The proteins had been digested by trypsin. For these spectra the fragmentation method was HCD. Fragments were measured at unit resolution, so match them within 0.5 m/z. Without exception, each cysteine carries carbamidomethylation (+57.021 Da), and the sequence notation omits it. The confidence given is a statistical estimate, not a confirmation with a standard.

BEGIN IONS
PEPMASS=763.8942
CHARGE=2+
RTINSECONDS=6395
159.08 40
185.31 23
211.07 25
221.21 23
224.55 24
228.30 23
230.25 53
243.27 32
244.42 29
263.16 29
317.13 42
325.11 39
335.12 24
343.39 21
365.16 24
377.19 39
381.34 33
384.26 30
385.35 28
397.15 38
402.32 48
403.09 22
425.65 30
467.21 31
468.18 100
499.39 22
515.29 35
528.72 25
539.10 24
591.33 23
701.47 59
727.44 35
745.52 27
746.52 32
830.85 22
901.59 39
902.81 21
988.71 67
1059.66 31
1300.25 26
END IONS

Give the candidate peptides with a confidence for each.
{"[Gln->pyro-Glu]-QGLDAASAESVLGGLR": "99%"}

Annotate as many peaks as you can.
468.18: b5
988.71: y10
701.47: y7
402.32: y4
901.59: y9
397.15: b4
515.29: y5
1059.66: y11
384.26: y4-H2O
539.10: b6